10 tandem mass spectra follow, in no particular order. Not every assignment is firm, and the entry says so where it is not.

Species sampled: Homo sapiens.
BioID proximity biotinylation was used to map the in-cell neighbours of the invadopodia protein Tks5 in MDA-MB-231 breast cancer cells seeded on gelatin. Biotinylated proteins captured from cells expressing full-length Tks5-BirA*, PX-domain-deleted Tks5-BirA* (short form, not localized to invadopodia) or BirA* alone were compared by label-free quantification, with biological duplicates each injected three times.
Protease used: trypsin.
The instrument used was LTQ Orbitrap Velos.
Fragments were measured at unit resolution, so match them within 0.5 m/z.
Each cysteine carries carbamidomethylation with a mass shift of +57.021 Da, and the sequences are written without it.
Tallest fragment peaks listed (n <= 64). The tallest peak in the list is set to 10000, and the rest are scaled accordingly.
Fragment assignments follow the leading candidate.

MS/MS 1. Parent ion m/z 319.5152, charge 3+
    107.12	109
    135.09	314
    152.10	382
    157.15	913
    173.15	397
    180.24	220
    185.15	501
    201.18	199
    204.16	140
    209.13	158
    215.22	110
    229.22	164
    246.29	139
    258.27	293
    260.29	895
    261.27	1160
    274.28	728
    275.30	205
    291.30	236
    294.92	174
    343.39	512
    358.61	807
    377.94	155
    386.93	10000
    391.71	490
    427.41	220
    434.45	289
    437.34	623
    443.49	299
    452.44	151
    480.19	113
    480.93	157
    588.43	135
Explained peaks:
ion	m/z
a2 or y1-H2O	157.15
y5++	343.39
y6++	386.93
b7++	391.71
y7++	443.49
Candidates: {"AISPYHLR": "confident"}
Modifications: none
Bond coverage: 4 of 7
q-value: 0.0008
Residues the ladder does not order: P4-L7

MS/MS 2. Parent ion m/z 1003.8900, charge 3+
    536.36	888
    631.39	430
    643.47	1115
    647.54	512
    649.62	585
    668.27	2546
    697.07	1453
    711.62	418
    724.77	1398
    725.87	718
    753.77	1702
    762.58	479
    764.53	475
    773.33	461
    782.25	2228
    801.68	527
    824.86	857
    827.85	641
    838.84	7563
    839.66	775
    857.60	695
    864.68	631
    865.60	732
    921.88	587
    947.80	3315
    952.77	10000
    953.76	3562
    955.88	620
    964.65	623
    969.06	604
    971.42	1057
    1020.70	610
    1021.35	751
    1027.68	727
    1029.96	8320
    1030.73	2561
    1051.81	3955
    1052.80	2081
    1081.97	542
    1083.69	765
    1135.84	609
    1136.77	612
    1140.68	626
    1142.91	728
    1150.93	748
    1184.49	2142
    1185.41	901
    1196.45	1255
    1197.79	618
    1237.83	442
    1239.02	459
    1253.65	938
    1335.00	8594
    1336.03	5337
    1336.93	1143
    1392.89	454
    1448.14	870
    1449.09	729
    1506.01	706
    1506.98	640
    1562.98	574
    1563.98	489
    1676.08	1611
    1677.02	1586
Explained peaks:
ion	m/z
y7	643.47
y14++	668.27
y15++	724.77
b14++	782.25
b7	801.68
b15++	838.84
y10	952.77
y10 isotope	953.76
b18-H2O++	971.42
b19-H2O++	1020.70
b9	1027.68
b19++	1029.96
y11	1051.81
y11 isotope	1052.80
y12	1150.93
b22++	1184.49
y13	1237.83
b11	1253.65
y14	1335.00
y14 isotope	1336.03
y15	1448.14
y15 isotope	1449.09
b14	1562.98
b14 isotope	1563.98
b15	1676.08
b15 isotope	1677.02
Candidates: {"GIPM(ox)EKEPEPEPIVLPSVVPLVPAGTVAK": "fairly confident"}
Modifications: oxidation on M4
Bond coverage: 10 of 28
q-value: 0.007
Residues the ladder does not order: G1-E7, P8-E9, P10-E11, P12-V14, P20-V22, P23-K29

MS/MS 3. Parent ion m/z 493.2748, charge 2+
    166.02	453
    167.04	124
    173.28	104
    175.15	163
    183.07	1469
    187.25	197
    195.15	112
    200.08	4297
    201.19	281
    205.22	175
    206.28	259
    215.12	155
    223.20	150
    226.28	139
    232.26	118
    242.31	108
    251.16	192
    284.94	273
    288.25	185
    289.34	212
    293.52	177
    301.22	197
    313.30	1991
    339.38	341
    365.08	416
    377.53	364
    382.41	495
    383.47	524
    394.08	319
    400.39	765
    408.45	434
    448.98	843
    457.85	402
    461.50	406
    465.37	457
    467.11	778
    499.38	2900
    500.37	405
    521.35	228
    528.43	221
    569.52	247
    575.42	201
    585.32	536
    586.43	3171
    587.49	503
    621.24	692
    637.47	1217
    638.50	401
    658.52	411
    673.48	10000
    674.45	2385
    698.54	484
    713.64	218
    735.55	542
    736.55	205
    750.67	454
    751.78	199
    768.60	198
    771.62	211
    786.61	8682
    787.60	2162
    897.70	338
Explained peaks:
ion	m/z
b2-NH3	183.07
b2	200.08
b3	313.30
b4-H2O	382.41
b4	400.39
y8-H2O++	448.98
y8++	457.85
y4	499.38
y4 isotope	500.37
y5	586.43
y5 isotope	587.49
y6	673.48
y6 isotope	674.45
b7	698.54
y7	786.61
y7 isotope	787.60
Candidates: {"AQISSPNLR": "confident"}
Modifications: none
Bond coverage: 6 of 8
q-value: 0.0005
Residues the ladder does not order: P6-N7, L8-R9

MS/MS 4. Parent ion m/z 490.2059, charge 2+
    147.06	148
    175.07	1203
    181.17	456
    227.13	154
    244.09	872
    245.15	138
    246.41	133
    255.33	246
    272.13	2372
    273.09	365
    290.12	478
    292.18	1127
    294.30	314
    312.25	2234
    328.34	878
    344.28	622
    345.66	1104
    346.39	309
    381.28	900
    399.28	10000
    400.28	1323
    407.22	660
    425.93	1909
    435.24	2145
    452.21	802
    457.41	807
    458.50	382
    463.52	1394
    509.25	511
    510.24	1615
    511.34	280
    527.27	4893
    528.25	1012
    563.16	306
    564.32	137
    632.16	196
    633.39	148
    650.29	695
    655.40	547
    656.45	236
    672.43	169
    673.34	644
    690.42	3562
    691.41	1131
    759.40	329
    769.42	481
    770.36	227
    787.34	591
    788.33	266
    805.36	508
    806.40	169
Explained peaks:
ion	m/z
y1	175.07
b2-H2O	272.13
b2	290.12
y2-H2O	294.30
y2	312.25
y5++	345.66
y3-H2O	381.28
y3	399.28
y3 isotope	400.28
y6++	425.93
b3-H2O	435.24
y4-H2O	509.25
y4-NH3	510.24
y4-NH3 isotope	511.34
y4	527.27
y4 isotope	528.25
b4-H2O	563.16
b5-H2O	650.29
y5-H2O	672.43
y5-NH3	673.34
y5	690.42
y5 isotope	691.41
b6-H2O	787.34
b6	805.36
b6 isotope	806.40
Candidates: {"ECYQSHR": "confident"}
Modifications: only the fixed ones
Bond coverage: 6 of 6
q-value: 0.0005
Residues the ladder does not order: none

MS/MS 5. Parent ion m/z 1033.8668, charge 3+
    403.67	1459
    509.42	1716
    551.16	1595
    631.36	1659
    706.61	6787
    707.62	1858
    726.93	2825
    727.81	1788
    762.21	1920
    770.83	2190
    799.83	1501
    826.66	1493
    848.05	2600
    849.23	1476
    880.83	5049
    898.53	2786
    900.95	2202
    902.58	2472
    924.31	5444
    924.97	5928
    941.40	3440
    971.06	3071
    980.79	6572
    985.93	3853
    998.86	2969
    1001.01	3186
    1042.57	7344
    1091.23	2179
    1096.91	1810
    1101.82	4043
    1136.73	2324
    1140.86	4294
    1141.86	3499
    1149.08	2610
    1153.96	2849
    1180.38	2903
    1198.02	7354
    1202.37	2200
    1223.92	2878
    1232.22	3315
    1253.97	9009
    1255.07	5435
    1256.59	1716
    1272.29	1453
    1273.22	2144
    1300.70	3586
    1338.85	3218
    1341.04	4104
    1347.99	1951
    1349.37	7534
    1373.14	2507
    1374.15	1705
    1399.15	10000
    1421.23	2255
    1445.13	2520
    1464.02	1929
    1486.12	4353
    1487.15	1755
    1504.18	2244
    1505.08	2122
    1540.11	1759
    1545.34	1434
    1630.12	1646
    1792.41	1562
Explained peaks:
ion	m/z
y3	403.67
y9++	509.42
y6	706.61
y6 isotope	707.62
y13++ or b7	770.83
y15++	880.83
y16++	924.31
y17++	980.79
b10	1140.86
b10 isotope	1141.86
b21++	1198.02
b11	1253.97
b11 isotope	1255.07
b12	1341.04
b24++	1349.37
b25++	1399.15
b13	1504.18
b13 isotope	1505.08
y13	1540.11
b15-H2O	1630.12
Candidates: {"IFPEVLAEQLISYGSCQFPTLGFVVER": "fairly confident"}
Modifications: only the fixed ones
Bond coverage: 9 of 26
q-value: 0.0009
Residues the ladder does not order: I1-L10, S15-F18, P19-L21, G22-V24, E26-R27

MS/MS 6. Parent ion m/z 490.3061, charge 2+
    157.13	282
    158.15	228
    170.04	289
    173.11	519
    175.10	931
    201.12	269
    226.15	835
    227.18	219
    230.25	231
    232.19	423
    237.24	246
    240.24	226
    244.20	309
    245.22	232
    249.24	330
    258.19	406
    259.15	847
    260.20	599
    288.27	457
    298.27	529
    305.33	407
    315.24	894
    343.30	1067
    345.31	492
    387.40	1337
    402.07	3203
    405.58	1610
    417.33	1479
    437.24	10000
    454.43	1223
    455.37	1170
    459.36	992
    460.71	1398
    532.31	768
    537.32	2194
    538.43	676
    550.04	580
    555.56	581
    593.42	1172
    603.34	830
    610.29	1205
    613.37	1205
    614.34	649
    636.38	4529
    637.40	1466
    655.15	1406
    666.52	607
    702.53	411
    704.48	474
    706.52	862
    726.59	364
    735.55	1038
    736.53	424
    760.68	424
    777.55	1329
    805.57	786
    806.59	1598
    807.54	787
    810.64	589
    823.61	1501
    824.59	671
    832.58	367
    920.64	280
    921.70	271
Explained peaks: no ion series assigned
Candidates: not identified

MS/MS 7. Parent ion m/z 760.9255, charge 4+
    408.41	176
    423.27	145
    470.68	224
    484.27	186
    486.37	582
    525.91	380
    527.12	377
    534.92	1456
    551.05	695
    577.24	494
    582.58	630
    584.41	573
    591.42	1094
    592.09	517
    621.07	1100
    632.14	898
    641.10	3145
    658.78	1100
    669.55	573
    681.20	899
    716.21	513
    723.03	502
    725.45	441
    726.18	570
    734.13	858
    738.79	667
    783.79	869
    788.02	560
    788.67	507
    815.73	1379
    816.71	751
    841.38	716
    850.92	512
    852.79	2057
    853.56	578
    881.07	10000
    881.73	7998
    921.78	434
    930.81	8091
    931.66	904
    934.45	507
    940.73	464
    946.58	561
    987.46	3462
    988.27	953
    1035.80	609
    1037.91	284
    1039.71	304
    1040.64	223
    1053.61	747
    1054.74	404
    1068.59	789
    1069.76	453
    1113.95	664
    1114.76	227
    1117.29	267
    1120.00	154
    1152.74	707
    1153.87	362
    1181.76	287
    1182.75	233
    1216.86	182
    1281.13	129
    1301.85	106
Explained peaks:
ion	m/z
b11++	534.92
b12++	591.42
y16+++	621.07
b13-H2O++	632.14
b13++	641.10
y17+++	658.78
y11++	681.20
b15++	734.13
b16++	783.79
y7	815.73
y7 isotope	816.71
y14++	852.79
y15++	881.07
y16++	930.81
y17++	987.46
b11	1068.59
b11 isotope	1069.76
b12	1181.76
b12 isotope	1182.75
Candidates: {"KIPTGAEASNVLVGEVDFLERPIIAFVR": "fairly confident"}
Modifications: none
Bond coverage: 8 of 27
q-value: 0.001
Residues the ladder does not order: K1-V11, F18-R21, P22-R28

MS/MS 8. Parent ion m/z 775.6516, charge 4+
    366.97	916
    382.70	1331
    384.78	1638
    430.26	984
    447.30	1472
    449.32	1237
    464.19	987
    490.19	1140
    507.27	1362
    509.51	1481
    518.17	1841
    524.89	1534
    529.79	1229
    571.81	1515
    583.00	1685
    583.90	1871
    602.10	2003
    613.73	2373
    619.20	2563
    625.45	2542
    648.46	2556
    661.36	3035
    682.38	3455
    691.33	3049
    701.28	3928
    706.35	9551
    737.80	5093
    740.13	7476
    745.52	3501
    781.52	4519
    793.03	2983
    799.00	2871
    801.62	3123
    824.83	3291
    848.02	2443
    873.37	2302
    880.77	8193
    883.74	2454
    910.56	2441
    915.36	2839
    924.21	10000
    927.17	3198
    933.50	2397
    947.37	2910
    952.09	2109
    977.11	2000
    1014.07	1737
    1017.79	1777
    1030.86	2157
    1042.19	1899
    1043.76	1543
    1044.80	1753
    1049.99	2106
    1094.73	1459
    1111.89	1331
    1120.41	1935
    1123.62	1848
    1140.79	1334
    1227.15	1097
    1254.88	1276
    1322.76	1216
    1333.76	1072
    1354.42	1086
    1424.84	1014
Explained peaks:
ion	m/z
y9++	509.51
y10++	583.00
y6	706.35
y14++	799.00
b15++	824.83
y15++	880.77
y16++	924.21
y9	1017.79
b18++	1042.19
b10-NH3	1123.62
b12-H2O	1322.76
Candidates: {"IFPEVLAEQLISYGSCQFPTLGFVVER": "fairly confident"}
Modifications: only the fixed ones
Bond coverage: 7 of 26
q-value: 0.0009
Residues the ladder does not order: I1-I11, G14-S15, C16-Q17, P19-L21, G22-R27

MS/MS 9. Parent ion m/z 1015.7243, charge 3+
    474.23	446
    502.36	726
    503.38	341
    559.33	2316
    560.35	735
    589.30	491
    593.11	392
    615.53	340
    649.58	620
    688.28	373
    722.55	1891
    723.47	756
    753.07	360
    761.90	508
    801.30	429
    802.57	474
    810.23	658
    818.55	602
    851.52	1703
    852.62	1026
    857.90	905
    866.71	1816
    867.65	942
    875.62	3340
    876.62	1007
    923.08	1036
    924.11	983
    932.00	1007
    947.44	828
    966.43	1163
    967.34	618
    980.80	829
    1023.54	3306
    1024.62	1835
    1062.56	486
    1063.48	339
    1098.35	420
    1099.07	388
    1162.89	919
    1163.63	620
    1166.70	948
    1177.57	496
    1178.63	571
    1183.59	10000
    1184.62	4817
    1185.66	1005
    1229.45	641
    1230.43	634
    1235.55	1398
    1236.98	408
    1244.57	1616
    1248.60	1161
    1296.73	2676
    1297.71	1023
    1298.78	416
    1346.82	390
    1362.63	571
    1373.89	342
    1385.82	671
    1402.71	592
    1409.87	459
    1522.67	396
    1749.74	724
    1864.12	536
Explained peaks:
ion	m/z
y4	502.36
y5	559.33
y5 isotope	560.35
b5	589.30
y6	722.55
y6 isotope	723.47
b14++	761.90
y7	851.52
y7 isotope	852.62
b16-H2O++	866.71
b16++	875.62
b17-H2O++	923.08
b17++	932.00
b9	947.44
y8	966.43
y8 isotope	967.34
y9	1023.54
y9 isotope	1024.62
b10	1062.56
b10 isotope	1063.48
b21++	1162.89
y10-NH3	1166.70
b11	1177.57
y10	1183.59
y10 isotope	1184.62
b12	1248.60
y11	1296.73
y11 isotope	1297.71
b13	1362.63
b25++	1385.82
y12	1409.87
b14	1522.67
b16	1749.74
Candidates: {"DKDDDGGEDDDANCNLICGDEYGPETR": "confident"}
Modifications: only the fixed ones
Bond coverage: 17 of 26
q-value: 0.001
Residues the ladder does not order: D1-D5, G6-D9, P24-E25, T26-R27

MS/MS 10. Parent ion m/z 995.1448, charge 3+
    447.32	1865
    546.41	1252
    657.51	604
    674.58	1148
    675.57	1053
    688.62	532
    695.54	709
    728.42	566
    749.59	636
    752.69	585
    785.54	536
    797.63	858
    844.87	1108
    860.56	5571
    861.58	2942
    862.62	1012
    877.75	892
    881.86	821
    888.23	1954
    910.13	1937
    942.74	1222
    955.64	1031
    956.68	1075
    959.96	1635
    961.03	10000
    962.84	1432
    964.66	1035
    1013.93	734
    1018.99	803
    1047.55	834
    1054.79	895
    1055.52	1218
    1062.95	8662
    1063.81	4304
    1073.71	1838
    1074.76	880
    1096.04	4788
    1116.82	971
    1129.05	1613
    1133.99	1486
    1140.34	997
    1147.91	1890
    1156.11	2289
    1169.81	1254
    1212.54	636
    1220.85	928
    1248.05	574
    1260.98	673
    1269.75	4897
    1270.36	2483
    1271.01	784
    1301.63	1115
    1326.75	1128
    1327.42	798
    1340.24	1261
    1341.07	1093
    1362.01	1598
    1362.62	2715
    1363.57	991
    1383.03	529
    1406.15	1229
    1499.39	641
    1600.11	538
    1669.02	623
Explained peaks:
ion	m/z
y4	447.32
y5	546.41
y6-NH3	657.51
y6	674.58
b7	749.59
y7	860.56
y7 isotope	861.58
b19++	1062.95
y9	1073.71
y9 isotope	1074.76
y10-NH3	1169.81
b24++	1362.01
b15	1669.02
Candidates: {"GFTPAQFQAALDEYEELNVWQVNASR": "fairly confident"}
Modifications: none
Bond coverage: 8 of 25
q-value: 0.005
Residues the ladder does not order: G1-F7, Q8-E15, E16-L17, N18-V19, N23-A24, S25-R26